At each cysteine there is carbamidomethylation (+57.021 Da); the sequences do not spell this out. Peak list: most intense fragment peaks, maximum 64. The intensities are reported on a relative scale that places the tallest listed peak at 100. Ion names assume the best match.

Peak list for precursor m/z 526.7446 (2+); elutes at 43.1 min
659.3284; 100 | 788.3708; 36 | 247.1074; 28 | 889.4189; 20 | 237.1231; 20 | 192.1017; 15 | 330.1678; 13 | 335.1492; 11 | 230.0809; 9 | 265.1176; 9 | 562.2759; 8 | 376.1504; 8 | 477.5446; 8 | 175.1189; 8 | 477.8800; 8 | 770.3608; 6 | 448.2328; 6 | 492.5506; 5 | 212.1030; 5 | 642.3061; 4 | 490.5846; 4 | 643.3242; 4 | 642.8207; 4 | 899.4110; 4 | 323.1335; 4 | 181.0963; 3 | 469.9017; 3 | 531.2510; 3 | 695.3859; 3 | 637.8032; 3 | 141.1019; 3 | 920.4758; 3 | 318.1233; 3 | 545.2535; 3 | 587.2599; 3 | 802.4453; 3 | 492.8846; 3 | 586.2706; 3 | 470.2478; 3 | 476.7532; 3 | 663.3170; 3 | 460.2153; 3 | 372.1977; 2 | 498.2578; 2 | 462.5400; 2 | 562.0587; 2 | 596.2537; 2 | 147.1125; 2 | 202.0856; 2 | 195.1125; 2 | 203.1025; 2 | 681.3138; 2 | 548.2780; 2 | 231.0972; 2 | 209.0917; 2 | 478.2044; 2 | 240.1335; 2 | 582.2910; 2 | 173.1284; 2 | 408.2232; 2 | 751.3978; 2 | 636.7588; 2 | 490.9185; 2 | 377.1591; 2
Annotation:
175.1189: y1 +R
335.1492: y2 +C
448.2328: y3 +I
562.2759: y4 +N
659.3284: y5 +P
330.1678: y5(2+)
788.3708: y6 +Q(+0.98)
889.4189: y7 +T
265.1176: b2 +YT
318.1233: y2-17
545.2535: y4-17
642.3061: y5-17
247.1074: b2-18
376.1504: b3-18
237.1231: a2
203.1025: internal TQ(+0.98)-28
212.1030: internal PN
231.0972: internal TQ(+0.98)
Likeliest peptide: YTQ(+0.98)PNICR
How sure: high
PTMs: deamidation on Q3
Chemical formula: C44H69N13O15S
From protein: DNA replication licensing factor MCM6 (MCM6, Q14566)
Position in protein: 174-181

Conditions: The biological source of the sample is Homo sapiens. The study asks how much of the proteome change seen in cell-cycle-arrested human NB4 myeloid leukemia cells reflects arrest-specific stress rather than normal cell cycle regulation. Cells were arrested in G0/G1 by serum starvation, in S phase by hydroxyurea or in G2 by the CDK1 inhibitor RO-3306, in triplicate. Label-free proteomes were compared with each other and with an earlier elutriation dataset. Sample details: strain: NB4; material: cells; medium: RPMI-1640; method: label-free nanoLC-MS/MS, Q Exactive, Top10 HCD. Cleaved with trypsin. Fragmentation method: HCD.